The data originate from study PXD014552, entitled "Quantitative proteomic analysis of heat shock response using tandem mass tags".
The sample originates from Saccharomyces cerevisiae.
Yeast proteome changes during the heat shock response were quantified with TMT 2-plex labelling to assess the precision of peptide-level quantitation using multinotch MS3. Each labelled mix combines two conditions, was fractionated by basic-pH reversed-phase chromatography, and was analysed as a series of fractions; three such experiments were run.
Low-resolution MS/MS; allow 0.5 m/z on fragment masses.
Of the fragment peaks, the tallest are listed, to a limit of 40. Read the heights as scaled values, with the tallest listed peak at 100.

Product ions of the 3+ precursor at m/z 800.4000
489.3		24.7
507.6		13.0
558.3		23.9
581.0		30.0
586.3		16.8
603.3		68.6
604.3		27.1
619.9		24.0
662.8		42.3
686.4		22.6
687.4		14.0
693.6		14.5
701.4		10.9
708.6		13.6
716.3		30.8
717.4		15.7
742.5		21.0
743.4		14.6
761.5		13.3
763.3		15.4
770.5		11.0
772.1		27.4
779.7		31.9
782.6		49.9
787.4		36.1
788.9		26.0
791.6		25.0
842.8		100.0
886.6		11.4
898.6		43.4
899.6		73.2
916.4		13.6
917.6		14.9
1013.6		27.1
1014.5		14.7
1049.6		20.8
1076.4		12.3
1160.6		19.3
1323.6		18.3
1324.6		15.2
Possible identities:
#1 [+229.1629]-LSQQIVDFYC[+57.0215]EAINDAQR, 99%
PTMs: a TMT 6/10/11-plex tag on the N-terminus and carbamidomethylation on C10; Theoretical neutral mass: 2398.1790 Da; Share of listed intensity explained: 59%; Organism: Saccharomyces cerevisiae; Stretches of unproven order: L1-Q3, I5-V6, D7-F8, D15-R18
Marked peaks: y4 (489.3), b3 (558.3), b8^2+ (581.0), y5-NH3 (586.3), y5 (603.3), y5 iso1 (604.3), b9^2+ (662.8), b4 (686.4), y6 (716.3), y6 iso1 (717.4), b10^2+ or y12-H2O^2+ (742.5), y7-NH3 (770.5), y7 (787.4), b12^2+ (842.8), b6 (898.6), y8 (916.4), b7 or b15^2+ (1013.6), y9 (1076.4), b8 (1160.6), b9 (1323.6), b9 iso1 (1324.6)